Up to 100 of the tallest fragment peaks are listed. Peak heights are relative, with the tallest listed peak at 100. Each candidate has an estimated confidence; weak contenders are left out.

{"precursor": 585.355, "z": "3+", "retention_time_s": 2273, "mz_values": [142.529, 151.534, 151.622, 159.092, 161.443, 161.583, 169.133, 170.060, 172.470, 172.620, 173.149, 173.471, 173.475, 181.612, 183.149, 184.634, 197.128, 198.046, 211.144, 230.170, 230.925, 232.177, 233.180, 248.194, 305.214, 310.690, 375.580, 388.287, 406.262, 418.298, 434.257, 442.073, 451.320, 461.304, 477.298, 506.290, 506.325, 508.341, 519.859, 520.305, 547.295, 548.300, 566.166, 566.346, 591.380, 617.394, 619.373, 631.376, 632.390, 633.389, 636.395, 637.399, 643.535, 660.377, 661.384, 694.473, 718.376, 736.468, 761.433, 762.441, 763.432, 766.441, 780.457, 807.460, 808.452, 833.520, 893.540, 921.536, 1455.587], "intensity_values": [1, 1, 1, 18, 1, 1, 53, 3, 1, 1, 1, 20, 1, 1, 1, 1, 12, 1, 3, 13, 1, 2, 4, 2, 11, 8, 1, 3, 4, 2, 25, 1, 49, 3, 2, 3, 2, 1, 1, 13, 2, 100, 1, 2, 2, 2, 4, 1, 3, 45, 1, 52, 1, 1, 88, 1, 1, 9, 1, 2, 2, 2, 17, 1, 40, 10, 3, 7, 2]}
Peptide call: [+304.2054]-ENLFLPVWK[+304.2054]
Confidence in the match: secure
Modified residues: an iTRAQ 8-plex tag on the N-terminus and an iTRAQ 8-plex tag on K9 | Calculated mass: 1753.0388 Da | Bonds covered: 8 of 8 | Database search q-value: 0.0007 | Order not fixed by the main ion series: none
Marked peaks:
| m/z | ion |
|---|---|
| 548.30 | b_2 |
| 661.38 | b_3 |
| 169.13 | internal PV-28 |
| 637.40 | y_2 |
| 451.32 | y_1 |
| 633.39 | a_3 |
| 808.45 | b_4 |
| 434.26 | b_1 |
| 159.09 | immonium W |
| 780.46 | a_4 |
| 520.31 | a_2 |
| 197.13 | internal PV |
| 305.21 | intact tag |
| 833.52 | y_4 |
| 736.47 | y_3 |
| 310.69 | y_2-17^2 |
| 921.54 | b_5 |
| 406.26 | a_1 |
| 211.14 | internal LP |
| 893.54 | a_5 |
| 183.15 | internal LP-28 |

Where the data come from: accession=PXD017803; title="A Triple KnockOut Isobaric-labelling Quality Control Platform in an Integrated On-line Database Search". Origin (species): Saccharomyces cerevisiae. The study presents a quality control platform for isobaric-tag (TMTpro) quantification built on a Triple Knock-Out yeast digest standard, in which knockout channels reveal ratio compression from ion interference. Labelled standard digests are acquired with different acquisition methods to compare interference and instrument performance. The proteins underwent trypsin digestion. The fragments were produced by HCD.